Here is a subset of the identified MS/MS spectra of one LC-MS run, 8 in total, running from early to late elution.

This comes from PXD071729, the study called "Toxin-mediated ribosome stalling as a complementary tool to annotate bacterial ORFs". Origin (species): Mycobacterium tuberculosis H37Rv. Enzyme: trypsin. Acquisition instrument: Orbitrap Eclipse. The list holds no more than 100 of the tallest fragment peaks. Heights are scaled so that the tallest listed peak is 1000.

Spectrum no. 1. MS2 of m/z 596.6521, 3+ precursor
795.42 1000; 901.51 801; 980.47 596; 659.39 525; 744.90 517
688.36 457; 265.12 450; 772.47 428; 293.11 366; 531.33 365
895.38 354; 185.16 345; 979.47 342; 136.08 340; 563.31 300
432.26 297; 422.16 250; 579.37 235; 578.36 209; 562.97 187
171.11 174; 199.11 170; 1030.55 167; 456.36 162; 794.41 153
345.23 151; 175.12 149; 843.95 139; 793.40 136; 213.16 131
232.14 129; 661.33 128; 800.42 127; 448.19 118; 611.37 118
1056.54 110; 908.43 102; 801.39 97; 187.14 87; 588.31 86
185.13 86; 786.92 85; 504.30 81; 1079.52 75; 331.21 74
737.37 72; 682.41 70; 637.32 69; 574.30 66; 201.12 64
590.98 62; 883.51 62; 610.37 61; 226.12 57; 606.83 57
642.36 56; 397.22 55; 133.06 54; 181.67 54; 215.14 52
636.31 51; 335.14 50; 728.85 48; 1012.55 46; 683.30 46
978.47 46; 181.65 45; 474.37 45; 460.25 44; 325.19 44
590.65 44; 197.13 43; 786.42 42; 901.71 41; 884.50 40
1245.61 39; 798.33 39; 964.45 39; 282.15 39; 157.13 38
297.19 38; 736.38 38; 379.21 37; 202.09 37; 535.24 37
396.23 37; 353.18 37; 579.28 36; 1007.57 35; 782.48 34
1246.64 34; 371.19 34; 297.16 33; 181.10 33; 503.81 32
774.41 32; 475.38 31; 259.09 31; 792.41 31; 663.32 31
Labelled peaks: 175.12 -> y1, 345.23 -> y3, 460.25 -> y4, 574.30 -> y5, 661.33 -> y6, 774.41 -> y7, 1056.54 -> y11, 606.83 -> y12++, 688.36 -> y13++, 744.90 -> y14++, 795.42 -> y15++, 843.95 -> y16++, 562.97 -> y16+++, 199.11 -> b2, 736.38 -> y14-NH3++, 786.42 -> y15-H2O++, 786.92 -> y15-NH3++, 181.10 -> b2-H2O, 282.15 -> b3-H2O, 171.11 -> a2, 590.65 -> parent-H2O+++, 590.98 -> parent-NH3+++, 226.12 -> internal-PAG, 396.23 -> internal-PAGGL, 136.08 -> Imm-Y, 563.31 -> y16+++ isotope
Match: TPTLYRPAGGLSNDAVR
Conf.: 0.99
Precursor mass error: +1.0 ppm
Explained intensity: 32%
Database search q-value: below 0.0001
Source protein: Possible glycosyl hydrolase (Rv1096, O53444)
Taxon: Mycobacterium tuberculosis
Probable co-eluting peptide: YEELQVTVGR, charge 2, m/z 597.31; its peaks: 232.14 -> y2, 293.11 -> b2, 331.21 -> y3, 422.16 -> b3, 432.26 -> y4, 531.33 -> y5, 535.24 -> b4, 659.39 -> y6, 772.47 -> y7, 901.51 -> y8, 1030.55 -> y9

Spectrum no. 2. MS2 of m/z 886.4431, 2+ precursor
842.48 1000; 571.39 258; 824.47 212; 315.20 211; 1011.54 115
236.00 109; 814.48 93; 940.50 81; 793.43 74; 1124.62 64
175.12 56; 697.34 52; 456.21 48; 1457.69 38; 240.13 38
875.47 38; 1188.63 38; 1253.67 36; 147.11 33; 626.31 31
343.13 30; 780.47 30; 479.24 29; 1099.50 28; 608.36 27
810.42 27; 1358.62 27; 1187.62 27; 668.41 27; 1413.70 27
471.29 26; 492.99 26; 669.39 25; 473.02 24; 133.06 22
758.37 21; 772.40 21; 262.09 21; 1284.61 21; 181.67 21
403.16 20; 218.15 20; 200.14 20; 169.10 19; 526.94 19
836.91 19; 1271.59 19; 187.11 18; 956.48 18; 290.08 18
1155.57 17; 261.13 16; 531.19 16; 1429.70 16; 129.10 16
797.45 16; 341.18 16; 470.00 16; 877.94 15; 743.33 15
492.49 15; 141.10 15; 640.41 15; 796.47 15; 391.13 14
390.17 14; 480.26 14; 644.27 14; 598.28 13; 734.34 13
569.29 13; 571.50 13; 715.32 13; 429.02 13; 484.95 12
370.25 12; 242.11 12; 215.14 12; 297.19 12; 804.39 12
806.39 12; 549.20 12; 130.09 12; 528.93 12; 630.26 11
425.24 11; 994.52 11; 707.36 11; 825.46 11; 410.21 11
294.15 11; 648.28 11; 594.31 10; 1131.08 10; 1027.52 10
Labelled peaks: 147.11 -> y1, 218.15 -> y2, 315.20 -> y3, 471.29 -> y5, 608.36 -> y6, 793.43 -> y8, 940.50 -> y9, 1011.54 -> y10, 1124.62 -> y11, 1253.67 -> y12, 1413.70 -> y13, 707.36 -> y13++, 836.91 -> y16++, 187.11 -> b2, 1358.62 -> b13, 1457.69 -> b14, 129.10 -> y1-H2O, 130.09 -> y1-NH3, 200.14 -> y2-H2O, 297.19 -> y3-H2O, 994.52 -> y10-NH3, 169.10 -> b2-H2O, 240.13 -> b3-H2O, 341.18 -> b4-H2O, 630.26 -> b6-H2O, 743.33 -> b7-H2O, 804.39 -> b16-H2O++, 1429.70 -> a14, 877.94 -> parent-NH3++, 391.13 -> internal-TC[+57.0215]E, 403.16 -> internal-C[+57.0215]EL
Match: VSATC[+57.0215]ELAFGQHGVPAK
Conf.: 0.99
Precursor mass error: -0.4 ppm
Explained intensity: 27%
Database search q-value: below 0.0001
Source protein: Broad-specificity linear acyl-CoA dehydrogenase FadE5 (fadE5, O53666)
Taxon: Mycobacterium tuberculosis

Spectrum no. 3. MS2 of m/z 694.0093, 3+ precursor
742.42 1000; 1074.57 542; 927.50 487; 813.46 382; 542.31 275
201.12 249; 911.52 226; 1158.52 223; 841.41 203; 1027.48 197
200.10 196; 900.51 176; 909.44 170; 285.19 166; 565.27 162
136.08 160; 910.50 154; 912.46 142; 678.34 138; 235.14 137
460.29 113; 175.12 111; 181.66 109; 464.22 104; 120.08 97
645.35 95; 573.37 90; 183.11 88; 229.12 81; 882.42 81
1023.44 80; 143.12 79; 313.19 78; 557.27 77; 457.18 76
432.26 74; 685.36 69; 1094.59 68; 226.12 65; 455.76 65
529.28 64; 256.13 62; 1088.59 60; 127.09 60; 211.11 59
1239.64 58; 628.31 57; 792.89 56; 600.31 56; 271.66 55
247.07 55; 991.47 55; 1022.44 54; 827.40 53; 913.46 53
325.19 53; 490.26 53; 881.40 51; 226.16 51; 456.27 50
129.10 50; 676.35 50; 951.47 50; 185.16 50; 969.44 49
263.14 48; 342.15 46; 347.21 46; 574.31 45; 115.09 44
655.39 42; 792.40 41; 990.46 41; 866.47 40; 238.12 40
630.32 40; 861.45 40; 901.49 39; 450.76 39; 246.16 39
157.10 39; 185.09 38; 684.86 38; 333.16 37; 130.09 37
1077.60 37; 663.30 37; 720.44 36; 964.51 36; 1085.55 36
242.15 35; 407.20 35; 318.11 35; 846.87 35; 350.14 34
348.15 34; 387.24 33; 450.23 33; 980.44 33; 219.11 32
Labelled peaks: 175.12 -> y1, 542.31 -> y5, 271.66 -> y5++, 655.39 -> y6, 813.46 -> y8, 910.50 -> y9, 455.76 -> y9++, 1094.59 -> y11, 313.19 -> b4, 263.14 -> y5-NH3++, 574.31 -> y12-H2O++, 285.19 -> a4
Match: LAAGDDAWDAPSPSALPAAQR
Conf.: 0.85
Precursor mass error: +1.9 ppm
Explained intensity: 15%
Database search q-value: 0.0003
Source protein: Phenyloxazoline synthase MbtB (mbtB, P9WQ63)
Taxon: Mycobacterium tuberculosis
Probable co-eluting peptide: AAGLFNAPASQLAR, charge 2, m/z 693.88; its peaks: 200.10 -> b3, 246.16 -> y2, 742.42 -> y7, 927.50 -> y9, 1074.57 -> y10

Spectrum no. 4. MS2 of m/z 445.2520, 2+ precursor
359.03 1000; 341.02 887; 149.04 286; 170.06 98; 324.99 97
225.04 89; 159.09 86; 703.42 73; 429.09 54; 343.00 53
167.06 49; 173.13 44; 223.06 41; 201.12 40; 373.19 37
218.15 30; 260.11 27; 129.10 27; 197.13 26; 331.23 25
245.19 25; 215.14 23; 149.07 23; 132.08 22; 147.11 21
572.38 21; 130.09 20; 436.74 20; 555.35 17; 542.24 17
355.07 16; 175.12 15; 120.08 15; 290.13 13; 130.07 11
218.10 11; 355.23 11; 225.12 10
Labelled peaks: 147.11 -> y1, 218.15 -> y2, 331.23 -> y3, 572.38 -> y5, 703.42 -> y6, 129.10 -> y1-H2O, 130.09 -> y1-NH3, 201.12 -> y2-NH3, 555.35 -> y5-NH3, 542.24 -> b4-NH3, 290.13 -> a2, 436.74 -> parent-NH3++, 159.09 -> Imm-W
Match: WMQLLAK
Conf.: 0.90
Precursor mass error: +0.3 ppm
Explained intensity: 12%
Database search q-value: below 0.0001

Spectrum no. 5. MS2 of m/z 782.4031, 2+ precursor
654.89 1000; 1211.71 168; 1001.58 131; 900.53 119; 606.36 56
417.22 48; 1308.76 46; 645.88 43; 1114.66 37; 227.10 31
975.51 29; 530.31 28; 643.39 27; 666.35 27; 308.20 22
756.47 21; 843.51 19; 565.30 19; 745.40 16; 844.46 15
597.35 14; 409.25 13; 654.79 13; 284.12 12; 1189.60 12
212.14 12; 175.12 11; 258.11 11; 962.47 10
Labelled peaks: 175.12 -> y1, 745.40 -> y7, 844.46 -> y8, 975.51 -> y9, 1189.60 -> y11
Match: FGGLDVMVNNAGITR
Conf.: 0.90
Precursor mass error: +2.6 ppm
Explained intensity: 4%
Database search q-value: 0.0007
Source protein: Uncharacterized oxidoreductase Rv1350 (fabG2, P9WGR9)
Taxon: Mycobacterium tuberculosis

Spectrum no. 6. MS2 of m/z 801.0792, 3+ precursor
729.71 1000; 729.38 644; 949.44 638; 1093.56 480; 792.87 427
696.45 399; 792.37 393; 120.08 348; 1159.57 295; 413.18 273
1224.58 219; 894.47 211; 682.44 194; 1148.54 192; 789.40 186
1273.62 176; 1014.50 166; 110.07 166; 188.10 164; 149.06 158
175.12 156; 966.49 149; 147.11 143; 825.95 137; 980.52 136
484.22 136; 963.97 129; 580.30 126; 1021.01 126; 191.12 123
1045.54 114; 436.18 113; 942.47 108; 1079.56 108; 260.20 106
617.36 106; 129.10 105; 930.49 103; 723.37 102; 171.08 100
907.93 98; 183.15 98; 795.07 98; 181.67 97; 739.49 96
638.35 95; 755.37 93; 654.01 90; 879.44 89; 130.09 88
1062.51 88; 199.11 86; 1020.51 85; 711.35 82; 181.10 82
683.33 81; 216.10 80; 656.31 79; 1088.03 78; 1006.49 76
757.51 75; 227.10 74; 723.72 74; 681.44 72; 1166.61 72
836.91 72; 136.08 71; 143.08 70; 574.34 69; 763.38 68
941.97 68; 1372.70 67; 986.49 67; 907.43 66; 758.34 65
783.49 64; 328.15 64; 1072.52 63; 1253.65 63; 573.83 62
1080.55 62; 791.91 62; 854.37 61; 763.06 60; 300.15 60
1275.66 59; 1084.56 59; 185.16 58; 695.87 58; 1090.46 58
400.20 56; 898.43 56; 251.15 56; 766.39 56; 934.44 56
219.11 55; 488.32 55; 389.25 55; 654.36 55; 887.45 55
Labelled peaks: 147.11 -> y1, 260.20 -> y2, 573.83 -> y11++, 638.35 -> y12++, 695.87 -> y13++, 825.95 -> y15++, 894.47 -> y16++, 980.52 -> y18++, 1093.56 -> y20++, 729.38 -> y20+++, 763.06 -> y21+++, 216.10 -> b2, 129.10 -> y1-H2O, 130.09 -> y1-NH3, 1084.56 -> y20-H2O++, 949.44 -> b17-NH3++, 1062.51 -> b20-H2O++, 188.10 -> a2, 795.07 -> parent-H2O+++, 110.07 -> Imm-H, 120.08 -> Imm-F, 136.08 -> Imm-Y, 574.34 -> y11++ isotope, 729.71 -> y20+++ isotope
Match: NTPETAHFLDEARPTYAGGLLK
Conf.: 0.90
Precursor mass error: +3.5 ppm
Explained intensity: 38%
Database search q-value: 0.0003
Source protein: Probable methyltransferase/methylase (Rv0567, O53764)
Taxon: Mycobacterium tuberculosis
Probable co-eluting peptide: EPFGAQVYHVNPIC[+57.0215]GDEVTLR, charge 3, m/z 801.06; its peaks: 175.12 -> y1, 227.10 -> b2, 389.25 -> y3, 488.32 -> y4, 617.36 -> y5, 789.40 -> y7, 1159.57 -> y10, 1273.62 -> y11

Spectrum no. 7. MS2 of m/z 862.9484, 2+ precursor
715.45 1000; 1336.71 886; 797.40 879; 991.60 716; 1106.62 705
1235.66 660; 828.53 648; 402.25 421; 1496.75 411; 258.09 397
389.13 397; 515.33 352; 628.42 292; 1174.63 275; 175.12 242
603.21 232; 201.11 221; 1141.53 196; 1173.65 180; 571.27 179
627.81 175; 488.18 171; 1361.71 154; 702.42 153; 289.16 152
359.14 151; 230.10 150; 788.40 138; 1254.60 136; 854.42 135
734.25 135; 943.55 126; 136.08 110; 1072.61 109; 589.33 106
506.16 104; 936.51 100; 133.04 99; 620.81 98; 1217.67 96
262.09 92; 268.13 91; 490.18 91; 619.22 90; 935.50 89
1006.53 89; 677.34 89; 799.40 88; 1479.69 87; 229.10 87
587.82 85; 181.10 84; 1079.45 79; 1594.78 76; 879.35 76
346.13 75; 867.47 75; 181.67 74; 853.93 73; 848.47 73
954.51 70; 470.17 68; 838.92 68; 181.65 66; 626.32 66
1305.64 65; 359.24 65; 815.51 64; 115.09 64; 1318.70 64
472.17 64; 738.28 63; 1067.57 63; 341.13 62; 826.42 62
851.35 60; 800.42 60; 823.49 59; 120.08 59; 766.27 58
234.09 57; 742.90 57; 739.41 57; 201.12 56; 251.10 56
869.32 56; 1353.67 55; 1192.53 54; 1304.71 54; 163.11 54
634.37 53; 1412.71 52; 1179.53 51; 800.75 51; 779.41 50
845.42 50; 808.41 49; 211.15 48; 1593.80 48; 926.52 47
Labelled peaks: 175.12 -> y1, 359.24 -> y3, 589.33 -> y5, 702.42 -> y6, 815.51 -> y7, 943.55 -> y8, 1072.61 -> y9, 1173.65 -> y10, 1304.71 -> y11, 1361.71 -> y12, 251.10 -> b2, 926.52 -> y8-NH3, 853.93 -> parent-H2O++, 854.42 -> parent-NH3++, 136.08 -> Imm-Y
Match: YSLGMTEQLITEAIR
Conf.: 0.90
Precursor mass error: +0.4 ppm
Explained intensity: 11%
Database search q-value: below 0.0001
Source protein: Probable transcriptional regulatory protein (Rv0078, O53623)
Taxon: Mycobacterium tuberculosis
Probable co-eluting peptide: MPC[+57.0215]TEDYLSLILNR, charge 2, m/z 862.92; its peaks: 229.10 -> b2, 289.16 -> y2, 389.13 -> b3, 402.25 -> y3, 490.18 -> b4, 515.33 -> y4, 619.22 -> b5, 628.42 -> y5, 715.45 -> y6, 734.25 -> b6, 828.53 -> y7, 991.60 -> y8, 1106.62 -> y9, 1235.66 -> y10, 1336.71 -> y11, 1496.75 -> y12, 1593.80 -> y13

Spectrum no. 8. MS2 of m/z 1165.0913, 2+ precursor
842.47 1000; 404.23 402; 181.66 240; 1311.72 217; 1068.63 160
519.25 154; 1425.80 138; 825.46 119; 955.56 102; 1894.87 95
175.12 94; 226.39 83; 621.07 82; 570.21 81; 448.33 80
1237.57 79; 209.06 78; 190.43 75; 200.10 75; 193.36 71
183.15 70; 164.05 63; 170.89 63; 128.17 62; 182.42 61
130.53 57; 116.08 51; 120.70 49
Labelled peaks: 175.12 -> y1, 404.23 -> y3, 519.25 -> y4, 842.47 -> y7, 955.56 -> y8, 1068.63 -> y9, 1311.72 -> y11, 825.46 -> y7-NH3, 570.21 -> b7-H2O, 200.10 -> internal-AGA
Match: ASGEDAGAM[+15.9949]VLNELIPLLDTQR
Conf.: 0.90
Precursor mass error: +2.1 ppm
Explained intensity: 62%
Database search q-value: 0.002
Source protein: Acyl-CoA:diacylglycerol acyltransferase (Rv0774c, I6Y8R4)
Taxon: Mycobacterium tuberculosis